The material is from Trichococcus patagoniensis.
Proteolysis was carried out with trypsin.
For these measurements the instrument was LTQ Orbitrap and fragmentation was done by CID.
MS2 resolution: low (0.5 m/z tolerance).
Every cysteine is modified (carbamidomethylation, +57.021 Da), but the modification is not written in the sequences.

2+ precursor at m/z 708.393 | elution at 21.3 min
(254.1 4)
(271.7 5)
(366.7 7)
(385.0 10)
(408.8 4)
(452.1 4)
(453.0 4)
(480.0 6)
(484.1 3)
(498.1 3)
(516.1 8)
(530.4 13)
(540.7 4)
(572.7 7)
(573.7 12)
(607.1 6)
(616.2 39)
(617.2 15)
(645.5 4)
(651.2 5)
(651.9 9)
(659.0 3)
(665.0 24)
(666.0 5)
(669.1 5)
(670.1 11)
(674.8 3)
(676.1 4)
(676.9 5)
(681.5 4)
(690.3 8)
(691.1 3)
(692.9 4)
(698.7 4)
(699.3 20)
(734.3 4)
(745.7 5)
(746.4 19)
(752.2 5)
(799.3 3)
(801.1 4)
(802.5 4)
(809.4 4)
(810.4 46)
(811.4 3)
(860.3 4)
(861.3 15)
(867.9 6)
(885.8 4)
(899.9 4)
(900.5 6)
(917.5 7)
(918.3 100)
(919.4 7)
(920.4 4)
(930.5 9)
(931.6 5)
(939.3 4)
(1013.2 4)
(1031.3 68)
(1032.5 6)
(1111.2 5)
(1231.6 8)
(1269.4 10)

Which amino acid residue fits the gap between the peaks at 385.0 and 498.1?
Gap 113.1: leucine or isoleucine (L/I), residue mass 113.1.

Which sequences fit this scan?
1. IASILGDESPKSAK	99%

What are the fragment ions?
{"y5": 530.4, "y7": 746.4, "y8": 861.3, "y9": 918.3, "y10": 1031.3, "y10(2+)": 516.1, "y11(2+)": 572.7, "y12": 1231.6, "y12(2+)": 616.2, "y13(2+)": 651.9, "b4": 385.0, "b5": 498.1, "b7": 670.1, "b8": 799.3, "b13": 1269.4, "b3-18": 254.1, "b5-18": 480.0, "prec-18(2+)": 699.3, "y9 isotope": 919.4, "y10 isotope": 1032.5}

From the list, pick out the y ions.
y5, y7, y8, y9, y10, y11, y12 and y13.